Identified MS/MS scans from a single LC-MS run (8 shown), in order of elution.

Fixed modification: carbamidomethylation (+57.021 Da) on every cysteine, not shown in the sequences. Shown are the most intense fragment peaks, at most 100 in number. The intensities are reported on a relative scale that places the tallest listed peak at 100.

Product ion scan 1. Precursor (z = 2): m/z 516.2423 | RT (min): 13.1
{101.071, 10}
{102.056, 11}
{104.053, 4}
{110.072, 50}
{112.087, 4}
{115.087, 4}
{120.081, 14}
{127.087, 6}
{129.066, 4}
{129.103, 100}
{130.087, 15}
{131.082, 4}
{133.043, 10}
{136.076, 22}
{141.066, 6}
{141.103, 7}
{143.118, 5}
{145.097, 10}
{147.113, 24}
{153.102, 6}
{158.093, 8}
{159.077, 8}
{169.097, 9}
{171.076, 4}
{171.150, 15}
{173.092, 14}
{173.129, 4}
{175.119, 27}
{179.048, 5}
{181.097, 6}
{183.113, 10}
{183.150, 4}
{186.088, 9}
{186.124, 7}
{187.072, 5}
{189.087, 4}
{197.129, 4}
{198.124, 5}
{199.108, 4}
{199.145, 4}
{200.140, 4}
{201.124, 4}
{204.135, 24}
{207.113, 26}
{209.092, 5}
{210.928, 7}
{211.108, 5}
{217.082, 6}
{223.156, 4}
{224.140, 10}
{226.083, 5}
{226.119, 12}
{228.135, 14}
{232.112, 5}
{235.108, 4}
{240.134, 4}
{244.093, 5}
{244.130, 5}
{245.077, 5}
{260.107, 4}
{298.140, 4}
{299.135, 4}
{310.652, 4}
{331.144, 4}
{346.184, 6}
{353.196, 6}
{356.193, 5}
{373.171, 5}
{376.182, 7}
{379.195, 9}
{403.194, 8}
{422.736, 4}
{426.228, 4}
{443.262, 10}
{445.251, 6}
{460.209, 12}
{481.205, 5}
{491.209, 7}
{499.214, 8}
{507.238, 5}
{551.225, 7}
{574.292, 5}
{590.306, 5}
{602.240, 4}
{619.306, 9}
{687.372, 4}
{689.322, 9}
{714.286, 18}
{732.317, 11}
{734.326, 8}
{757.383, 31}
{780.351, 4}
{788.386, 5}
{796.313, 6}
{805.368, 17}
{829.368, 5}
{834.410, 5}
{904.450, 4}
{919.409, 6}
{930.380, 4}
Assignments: 101.071 = a1, 102.056 = E immonium, 112.087 = R-17 immonium, 158.093 = y1-17, 175.119 = y1, 226.083 = b2-18, 244.093 = b2, 346.184 = y3, 445.251 = y4, 507.238 = p-18^2, 574.292 = y5, 689.322 = y6, 788.386 = y7
Sequence: QDVDEVGNR, fairly high, 90%

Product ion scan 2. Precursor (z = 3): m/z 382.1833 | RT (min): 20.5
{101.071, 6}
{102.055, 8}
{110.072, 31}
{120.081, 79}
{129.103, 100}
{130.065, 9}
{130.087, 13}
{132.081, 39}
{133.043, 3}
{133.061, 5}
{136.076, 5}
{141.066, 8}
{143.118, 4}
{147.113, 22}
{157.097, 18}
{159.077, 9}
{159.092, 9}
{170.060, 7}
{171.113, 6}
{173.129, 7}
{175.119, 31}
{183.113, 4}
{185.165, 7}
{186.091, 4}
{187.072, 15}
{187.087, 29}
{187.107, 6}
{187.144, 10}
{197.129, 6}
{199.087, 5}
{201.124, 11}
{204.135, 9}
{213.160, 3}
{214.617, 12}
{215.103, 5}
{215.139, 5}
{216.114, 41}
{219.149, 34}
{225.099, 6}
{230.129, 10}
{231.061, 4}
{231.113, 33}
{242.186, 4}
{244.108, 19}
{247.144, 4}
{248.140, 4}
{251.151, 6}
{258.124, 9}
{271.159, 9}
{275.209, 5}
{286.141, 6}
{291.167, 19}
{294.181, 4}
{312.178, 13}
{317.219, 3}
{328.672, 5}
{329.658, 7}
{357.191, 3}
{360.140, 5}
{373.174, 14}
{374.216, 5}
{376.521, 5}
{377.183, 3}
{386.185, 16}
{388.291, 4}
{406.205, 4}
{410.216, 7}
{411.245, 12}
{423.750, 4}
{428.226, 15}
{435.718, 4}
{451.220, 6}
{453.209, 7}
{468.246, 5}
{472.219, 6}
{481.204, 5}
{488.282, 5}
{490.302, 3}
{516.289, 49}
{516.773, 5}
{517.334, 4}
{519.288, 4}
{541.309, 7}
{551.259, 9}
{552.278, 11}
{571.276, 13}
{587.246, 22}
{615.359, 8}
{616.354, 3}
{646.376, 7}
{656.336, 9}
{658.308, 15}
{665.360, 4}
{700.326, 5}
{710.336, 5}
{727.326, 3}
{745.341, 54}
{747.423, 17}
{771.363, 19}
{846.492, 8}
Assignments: 110.072 = H immonium, 133.043 = C(cam) immonium, 159.092 = W immonium, 175.119 = y1, 216.114 = a2, 244.108 = b2, 286.141 = y4^2, 312.178 = y2, 329.658 = y5^2, 373.174 = y6^2, 411.245 = y3, 451.220 = y8^2, 571.276 = y4, 658.308 = y5, 727.326 = y6-18, 745.341 = y6
Sequence: GWGVSSCVHR, high, 99%
Probably mixed in: LGEVTEELKK/3 at m/z 382.55, with 147.113 = y1, 171.113 = b2, 275.209 = y2, 388.291 = y3, 517.334 = y4, 646.376 = y5, 747.423 = y6, 846.492 = y7

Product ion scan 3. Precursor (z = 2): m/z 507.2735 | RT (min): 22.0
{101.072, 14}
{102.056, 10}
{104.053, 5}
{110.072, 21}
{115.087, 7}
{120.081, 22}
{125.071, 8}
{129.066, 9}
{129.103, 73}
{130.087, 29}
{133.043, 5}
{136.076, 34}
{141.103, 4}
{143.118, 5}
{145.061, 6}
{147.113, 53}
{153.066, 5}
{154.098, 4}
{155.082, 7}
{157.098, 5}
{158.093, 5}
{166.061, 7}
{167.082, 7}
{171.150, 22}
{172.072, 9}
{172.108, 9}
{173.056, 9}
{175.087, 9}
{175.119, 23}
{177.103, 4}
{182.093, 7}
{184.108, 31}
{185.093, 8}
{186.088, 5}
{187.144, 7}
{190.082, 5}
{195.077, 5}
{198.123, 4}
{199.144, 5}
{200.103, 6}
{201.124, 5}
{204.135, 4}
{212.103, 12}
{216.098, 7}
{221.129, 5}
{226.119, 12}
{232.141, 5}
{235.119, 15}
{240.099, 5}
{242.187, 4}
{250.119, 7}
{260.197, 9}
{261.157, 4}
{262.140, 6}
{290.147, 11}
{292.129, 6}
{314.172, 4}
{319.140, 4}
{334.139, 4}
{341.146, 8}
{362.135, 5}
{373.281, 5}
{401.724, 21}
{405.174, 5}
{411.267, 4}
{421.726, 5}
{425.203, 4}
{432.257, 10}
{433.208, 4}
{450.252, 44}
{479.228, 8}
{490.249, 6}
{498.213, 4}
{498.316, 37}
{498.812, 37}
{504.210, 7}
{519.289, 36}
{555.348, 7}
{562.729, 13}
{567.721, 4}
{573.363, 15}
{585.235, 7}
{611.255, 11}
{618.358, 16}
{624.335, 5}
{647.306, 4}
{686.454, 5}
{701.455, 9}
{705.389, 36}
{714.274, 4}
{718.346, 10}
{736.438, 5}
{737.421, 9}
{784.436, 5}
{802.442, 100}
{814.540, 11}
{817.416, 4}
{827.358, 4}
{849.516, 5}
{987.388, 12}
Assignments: 158.093 = y1-17, 175.119 = y1, 184.108 = a2, 195.077 = b2-17, 212.103 = b2, 232.141 = y2, 292.129 = b3-17, 401.724 = y8^2, 432.257 = y4, 450.252 = y9^2, 519.289 = y5, 618.358 = y6, 705.389 = y7, 784.436 = y8-18, 802.442 = y8
Sequence: NPPSVSSIGR, high, 99%
Probably mixed in: QALKAELLK/2 at m/z 507.32, with 147.113 = y1, 200.103 = b2, 260.197 = y2, 373.281 = y3, 573.363 = y5, 701.455 = y6, 814.540 = y7

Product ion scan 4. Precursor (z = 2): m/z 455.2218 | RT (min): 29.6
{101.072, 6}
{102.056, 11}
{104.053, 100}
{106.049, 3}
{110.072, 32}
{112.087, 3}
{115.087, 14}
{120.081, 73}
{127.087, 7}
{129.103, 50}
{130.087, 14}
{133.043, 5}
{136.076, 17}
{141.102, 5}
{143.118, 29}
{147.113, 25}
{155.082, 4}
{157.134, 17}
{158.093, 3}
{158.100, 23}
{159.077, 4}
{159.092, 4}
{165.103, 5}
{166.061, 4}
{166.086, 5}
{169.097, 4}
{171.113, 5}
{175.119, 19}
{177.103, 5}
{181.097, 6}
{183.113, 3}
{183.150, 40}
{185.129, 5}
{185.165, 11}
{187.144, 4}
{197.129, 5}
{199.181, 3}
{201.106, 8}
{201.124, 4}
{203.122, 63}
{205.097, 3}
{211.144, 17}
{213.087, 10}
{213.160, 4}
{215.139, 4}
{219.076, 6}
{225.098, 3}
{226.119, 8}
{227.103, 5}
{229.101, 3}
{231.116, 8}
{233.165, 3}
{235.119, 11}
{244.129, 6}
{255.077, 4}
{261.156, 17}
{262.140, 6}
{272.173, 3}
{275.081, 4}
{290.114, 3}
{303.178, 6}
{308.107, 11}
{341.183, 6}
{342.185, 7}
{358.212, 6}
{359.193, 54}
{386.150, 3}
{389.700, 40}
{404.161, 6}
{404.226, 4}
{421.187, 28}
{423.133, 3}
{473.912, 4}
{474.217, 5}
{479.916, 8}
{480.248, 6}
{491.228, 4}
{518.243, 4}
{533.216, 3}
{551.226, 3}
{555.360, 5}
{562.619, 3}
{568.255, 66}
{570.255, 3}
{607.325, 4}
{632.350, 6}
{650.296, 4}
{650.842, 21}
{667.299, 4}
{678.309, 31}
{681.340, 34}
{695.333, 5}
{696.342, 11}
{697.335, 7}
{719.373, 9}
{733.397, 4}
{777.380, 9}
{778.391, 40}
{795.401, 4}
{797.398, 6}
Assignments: 104.053 = M immonium, 120.081 = F immonium, 129.103 = y1-18, 130.087 = y1-17, 133.043 = C(cam) immonium, 147.113 = y1, 201.106 = a2, 229.101 = b2, 244.129 = y2-17, 261.156 = y2, 342.185 = b3, 358.212 = int(PLF), 389.700 = y6^2, 404.161 = y3-17, 421.187 = y3, 518.243 = int(PLFC), 551.226 = y4-17, 568.255 = y4, 681.340 = y5, 778.391 = y6
Sequence: MPLFCNK, high, 99%

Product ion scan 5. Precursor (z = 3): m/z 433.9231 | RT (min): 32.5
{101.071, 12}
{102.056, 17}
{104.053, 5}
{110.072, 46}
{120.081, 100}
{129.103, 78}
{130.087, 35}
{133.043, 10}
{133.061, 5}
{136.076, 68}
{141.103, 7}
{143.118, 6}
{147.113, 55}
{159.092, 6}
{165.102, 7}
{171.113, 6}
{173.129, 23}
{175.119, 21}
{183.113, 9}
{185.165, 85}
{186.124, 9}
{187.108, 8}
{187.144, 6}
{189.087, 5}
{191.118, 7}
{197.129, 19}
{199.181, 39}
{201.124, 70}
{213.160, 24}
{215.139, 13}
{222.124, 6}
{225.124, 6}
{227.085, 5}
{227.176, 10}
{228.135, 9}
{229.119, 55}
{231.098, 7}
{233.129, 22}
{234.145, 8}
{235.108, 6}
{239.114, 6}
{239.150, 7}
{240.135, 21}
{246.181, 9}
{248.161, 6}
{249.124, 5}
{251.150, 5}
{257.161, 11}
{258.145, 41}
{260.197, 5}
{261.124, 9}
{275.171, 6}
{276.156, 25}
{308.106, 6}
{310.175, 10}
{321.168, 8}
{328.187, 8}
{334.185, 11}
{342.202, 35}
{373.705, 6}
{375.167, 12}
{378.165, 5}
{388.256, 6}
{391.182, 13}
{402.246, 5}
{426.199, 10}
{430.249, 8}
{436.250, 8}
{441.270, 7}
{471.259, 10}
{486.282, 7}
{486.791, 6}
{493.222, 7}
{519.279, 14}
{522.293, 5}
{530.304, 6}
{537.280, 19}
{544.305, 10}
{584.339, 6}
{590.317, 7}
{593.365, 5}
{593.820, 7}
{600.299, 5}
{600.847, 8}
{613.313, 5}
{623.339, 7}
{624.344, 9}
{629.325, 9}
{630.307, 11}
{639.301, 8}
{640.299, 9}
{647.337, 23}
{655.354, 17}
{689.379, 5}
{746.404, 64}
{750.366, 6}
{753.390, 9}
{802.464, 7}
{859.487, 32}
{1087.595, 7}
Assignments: 101.071 = Q immonium, 102.056 = E immonium, 129.103 = y1-18, 130.087 = y1-17, 147.113 = y1, 185.165 = a2, 213.160 = b2, 258.145 = y2-18, 276.156 = y2, 310.175 = b3-18, 328.187 = b3, 342.202 = int(LDL), 373.705 = y6^2, 391.182 = y3, 430.249 = y7^2, 441.270 = b4, 471.259 = int(VQKD), 486.791 = y8^2, 519.279 = y4, 544.305 = y9^2, 600.847 = y10^2, 629.325 = y5-18, 630.307 = y5-17, 647.337 = y5, 746.404 = y6, 859.487 = y7, 1087.595 = y9
Sequence: VLDLIVQKDEK, high, 99%

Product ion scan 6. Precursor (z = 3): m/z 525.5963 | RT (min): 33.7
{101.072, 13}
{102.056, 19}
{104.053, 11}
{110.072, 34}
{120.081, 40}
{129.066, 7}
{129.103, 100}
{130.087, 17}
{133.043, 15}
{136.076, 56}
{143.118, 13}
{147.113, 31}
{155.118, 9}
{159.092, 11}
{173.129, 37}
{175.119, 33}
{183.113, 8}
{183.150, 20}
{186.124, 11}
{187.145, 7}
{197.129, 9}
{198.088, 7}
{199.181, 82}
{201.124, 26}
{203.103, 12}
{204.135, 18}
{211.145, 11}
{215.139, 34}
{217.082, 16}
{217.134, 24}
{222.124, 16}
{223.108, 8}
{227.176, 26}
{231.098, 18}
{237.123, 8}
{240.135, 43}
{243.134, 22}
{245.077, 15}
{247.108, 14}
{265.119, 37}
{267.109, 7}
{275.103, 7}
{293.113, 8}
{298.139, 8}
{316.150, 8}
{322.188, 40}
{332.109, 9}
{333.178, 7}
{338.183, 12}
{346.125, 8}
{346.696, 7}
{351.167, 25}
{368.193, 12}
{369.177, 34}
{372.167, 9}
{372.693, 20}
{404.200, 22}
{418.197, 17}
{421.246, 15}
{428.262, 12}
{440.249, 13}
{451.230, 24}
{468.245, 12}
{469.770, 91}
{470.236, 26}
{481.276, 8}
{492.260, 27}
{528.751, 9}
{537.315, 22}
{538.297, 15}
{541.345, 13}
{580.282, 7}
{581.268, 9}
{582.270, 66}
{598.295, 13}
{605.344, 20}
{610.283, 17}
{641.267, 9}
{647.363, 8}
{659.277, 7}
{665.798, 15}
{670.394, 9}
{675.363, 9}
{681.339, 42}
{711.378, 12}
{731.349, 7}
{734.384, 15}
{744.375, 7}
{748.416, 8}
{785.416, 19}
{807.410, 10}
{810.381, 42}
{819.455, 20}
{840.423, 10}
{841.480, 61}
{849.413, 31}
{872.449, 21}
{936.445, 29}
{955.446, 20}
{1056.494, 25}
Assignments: 101.072 = Q immonium, 102.056 = E immonium, 110.072 = H immonium, 129.103 = y1-18, 130.087 = y1-17, 136.076 = Y immonium, 147.113 = y1, 186.124 = y2-18, 199.181 = a2, 204.135 = y2, 227.176 = b2, 316.150 = y3-17, 333.178 = y3, 346.125 = int(TDE), 470.236 = y4, 528.751 = y9^2, 580.282 = y5-18, 581.268 = y5-17, 598.295 = y5, 610.283 = y10^2, 665.798 = y11-18^2, 711.378 = y6, 731.349 = y12^2, 840.423 = y7, 955.446 = y8, 1056.494 = y9
Sequence: LLEYTDEIQHEGK, high, 99%

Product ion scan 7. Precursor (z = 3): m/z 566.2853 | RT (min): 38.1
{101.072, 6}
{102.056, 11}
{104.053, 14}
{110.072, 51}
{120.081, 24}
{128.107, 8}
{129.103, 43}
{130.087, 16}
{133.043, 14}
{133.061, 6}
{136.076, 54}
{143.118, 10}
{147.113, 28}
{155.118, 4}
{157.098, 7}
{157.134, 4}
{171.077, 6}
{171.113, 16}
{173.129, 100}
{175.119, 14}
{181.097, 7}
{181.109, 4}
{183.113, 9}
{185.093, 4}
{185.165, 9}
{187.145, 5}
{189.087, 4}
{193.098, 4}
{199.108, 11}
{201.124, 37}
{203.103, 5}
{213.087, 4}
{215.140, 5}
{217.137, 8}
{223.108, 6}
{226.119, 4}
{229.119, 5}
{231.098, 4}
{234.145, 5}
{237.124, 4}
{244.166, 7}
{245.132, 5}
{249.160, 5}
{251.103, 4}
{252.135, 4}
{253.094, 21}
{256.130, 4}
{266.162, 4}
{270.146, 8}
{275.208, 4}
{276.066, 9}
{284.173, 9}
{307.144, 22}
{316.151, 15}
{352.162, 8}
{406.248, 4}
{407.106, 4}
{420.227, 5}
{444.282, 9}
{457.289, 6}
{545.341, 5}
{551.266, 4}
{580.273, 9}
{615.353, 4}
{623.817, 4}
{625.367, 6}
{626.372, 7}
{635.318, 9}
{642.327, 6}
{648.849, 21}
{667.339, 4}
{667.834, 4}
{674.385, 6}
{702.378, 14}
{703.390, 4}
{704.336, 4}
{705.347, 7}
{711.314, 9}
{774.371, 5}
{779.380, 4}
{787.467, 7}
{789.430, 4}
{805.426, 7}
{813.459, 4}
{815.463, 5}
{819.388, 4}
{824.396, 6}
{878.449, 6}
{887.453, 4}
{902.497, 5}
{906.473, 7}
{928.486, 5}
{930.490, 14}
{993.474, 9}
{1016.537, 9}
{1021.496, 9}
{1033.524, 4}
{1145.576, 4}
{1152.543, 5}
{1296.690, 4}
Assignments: 102.056 = E immonium, 136.076 = Y immonium, 173.129 = a2, 175.119 = y1, 183.113 = b2-18, 201.124 = b2, 545.341 = y4, 623.817 = y10^2, 667.339 = y11^2, 674.385 = y5, 787.467 = y6, 902.497 = y7, 1016.537 = y8, 1145.576 = y9
Sequence: SLYSTENDLEEIKR, high, 99%

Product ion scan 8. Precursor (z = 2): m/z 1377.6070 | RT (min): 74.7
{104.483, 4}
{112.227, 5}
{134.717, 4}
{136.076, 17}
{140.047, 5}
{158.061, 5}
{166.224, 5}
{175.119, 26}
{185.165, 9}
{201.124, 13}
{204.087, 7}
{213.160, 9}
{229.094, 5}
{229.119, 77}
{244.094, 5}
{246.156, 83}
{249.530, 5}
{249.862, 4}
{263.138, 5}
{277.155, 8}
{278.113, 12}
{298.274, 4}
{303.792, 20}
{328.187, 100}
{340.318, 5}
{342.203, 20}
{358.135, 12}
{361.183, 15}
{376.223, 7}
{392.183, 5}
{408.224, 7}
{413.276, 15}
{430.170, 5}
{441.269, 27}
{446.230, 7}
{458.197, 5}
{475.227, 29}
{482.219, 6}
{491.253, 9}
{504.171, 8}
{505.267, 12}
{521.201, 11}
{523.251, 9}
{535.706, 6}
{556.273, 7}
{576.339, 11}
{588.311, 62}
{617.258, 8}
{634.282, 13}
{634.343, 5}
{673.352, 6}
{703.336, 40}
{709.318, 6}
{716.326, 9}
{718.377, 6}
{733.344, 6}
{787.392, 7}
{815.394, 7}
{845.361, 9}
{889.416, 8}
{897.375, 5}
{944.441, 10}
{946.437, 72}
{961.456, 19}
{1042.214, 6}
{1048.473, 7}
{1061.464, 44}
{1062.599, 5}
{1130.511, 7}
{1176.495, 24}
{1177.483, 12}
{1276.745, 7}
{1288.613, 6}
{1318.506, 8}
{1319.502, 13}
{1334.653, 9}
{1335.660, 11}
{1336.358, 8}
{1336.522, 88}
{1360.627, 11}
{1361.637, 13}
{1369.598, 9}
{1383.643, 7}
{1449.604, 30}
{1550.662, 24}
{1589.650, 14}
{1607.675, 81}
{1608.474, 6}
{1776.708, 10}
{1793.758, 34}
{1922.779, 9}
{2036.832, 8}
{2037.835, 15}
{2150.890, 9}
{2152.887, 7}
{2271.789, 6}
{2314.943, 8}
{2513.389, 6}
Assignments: 136.076 = Y immonium, 175.119 = y1, 185.165 = int(VL-28), 201.124 = a2, 213.160 = int(VL), 229.094 = int(NN), 229.119 = b2, 244.094 = int(NE), 246.156 = y2, 277.155 = int(LY), 278.113 = int(YN), 328.187 = b3, 342.203 = int(EVL), 358.135 = int(NNE), 361.183 = y3, 376.223 = int(VLY), 413.276 = a4, 430.170 = int(NEW), 441.269 = b4, 458.197 = y4-17, 475.227 = y4, 505.267 = int(EVLY), 521.201 = int(YNNE), 588.311 = y5, 703.336 = y6, 718.377 = b6, 815.394 = b7-17, 889.416 = y7, 897.375 = y15^2, 944.441 = b8-17, 946.437 = y8, 961.456 = b8, 1061.464 = y9, 1130.511 = b9-17, 1176.495 = y10, 1318.506 = y11-18, 1319.502 = y11-17, 1336.522 = y11, 1449.604 = y12, 1550.662 = y13, 1589.650 = y14-18, 1607.675 = y14, 1793.758 = y15, 1922.779 = y16, 2036.832 = y17, 2037.835 = y17+i, 2150.890 = y18
Sequence: VEVLYNNEWGTICDDGWDLNDAR, high, 99%

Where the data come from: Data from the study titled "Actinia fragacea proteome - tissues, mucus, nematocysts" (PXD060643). Taxonomy: Actinia fragacea. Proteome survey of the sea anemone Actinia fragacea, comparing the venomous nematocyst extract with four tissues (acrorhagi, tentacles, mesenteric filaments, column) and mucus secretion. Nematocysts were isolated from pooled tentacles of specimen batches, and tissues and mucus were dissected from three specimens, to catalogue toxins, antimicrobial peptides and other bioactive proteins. Sample conditions: extract: SDT buffer protein extract, trypsin digest. The proteins underwent trypsin digestion. MS instrument: Q Exactive HF | fragmentation: HCD.